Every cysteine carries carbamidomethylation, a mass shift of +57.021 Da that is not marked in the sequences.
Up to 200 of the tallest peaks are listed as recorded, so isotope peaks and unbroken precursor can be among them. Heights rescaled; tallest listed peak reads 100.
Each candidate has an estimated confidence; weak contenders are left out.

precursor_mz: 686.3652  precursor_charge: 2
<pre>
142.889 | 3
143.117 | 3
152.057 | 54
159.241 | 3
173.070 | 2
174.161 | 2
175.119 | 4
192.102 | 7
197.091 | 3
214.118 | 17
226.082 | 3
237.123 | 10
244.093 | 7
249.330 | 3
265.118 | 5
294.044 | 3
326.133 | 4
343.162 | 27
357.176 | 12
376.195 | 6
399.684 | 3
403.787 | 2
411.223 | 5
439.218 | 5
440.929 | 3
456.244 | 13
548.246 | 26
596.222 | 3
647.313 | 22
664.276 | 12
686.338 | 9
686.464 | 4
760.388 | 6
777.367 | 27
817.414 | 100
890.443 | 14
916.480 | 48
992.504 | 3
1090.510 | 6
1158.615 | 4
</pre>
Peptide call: VNELVGLVGDSNR [99%]
Mods: none; Error: +0.3 ppm; Bonds covered: 9 of 12; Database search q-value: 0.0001; Taxon: Caenorhabditis elegans; Observed mass: 1370.716 Da
Ions assigned:
  175.119 y1
  197.091 b2-NH3
  214.118 b2
  226.082 int NE-H2O
  244.093 int NE
  326.133 b3-NH3
  343.162 b3
  357.176 int NEL
  376.195 y3
  439.218 b4-NH3
  456.244 b4
  548.246 y5
  647.313 y6
  760.388 y7
  817.414 y8
  916.480 y9
  1158.615 y11

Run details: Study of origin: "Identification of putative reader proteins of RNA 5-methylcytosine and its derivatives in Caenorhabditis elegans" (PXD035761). Sample organism: Caenorhabditis elegans. Sample details: material: whole worm lysate, RNA bait pulldown; time: gravid adult; medium: NGM plates with E. coli HB101. The peptides come from proteins digested with trypsin. Which instrument? Q Exactive. Charge deconvolution was applied to those fragments whose charge was readable.